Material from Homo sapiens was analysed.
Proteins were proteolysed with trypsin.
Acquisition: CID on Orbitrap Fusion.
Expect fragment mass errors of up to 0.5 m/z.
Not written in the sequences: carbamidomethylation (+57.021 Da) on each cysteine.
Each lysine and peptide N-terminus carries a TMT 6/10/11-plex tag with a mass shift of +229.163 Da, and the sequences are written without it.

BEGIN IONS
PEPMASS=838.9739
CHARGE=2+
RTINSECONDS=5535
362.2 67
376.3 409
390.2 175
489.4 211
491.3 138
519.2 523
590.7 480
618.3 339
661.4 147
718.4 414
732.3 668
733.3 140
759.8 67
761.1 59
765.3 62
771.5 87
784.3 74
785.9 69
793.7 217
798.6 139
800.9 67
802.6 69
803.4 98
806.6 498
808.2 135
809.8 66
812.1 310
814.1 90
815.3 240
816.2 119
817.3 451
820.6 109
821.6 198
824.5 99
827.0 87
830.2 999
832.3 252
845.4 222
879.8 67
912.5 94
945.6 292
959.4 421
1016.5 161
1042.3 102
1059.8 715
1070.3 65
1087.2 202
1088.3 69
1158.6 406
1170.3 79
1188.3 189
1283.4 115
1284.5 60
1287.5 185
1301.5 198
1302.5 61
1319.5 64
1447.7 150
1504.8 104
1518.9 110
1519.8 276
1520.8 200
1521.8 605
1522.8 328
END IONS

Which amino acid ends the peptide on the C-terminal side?
That is lysine (K).

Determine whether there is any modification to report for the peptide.
None to report.

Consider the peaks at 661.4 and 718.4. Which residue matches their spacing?
Gap: 57.0 | Match: glycine (G) | Residue mass: 57.0

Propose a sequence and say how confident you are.
CEVNINGATLK (99%)

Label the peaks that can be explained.
* 362.2 = a1+
* 376.3 = y1+
* 390.2 = b1+
* 489.4 = y2+
* 491.3 = a2+
* 519.2 = b2+
* 618.3 = b3+
* 661.4 = y4+
* 718.4 = y5+
* 732.3 = b4+
* 733.3 = b4+ M+1
* 830.2 = prec-H2O++
* 845.4 = b5+
* 945.6 = y7+
* 959.4 = b6+
* 1016.5 = b7+
* 1059.8 = y8+
* 1158.6 = y9+

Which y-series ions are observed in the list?
y1, y2, y4, y5, y7, y8 and y9.

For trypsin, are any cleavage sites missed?
Zero.

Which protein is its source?
Fibrillin-2 (FBN2, P35556), residues 907 to 917.

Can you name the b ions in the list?
b1, b2, b3, b4, b5, b6 and b7.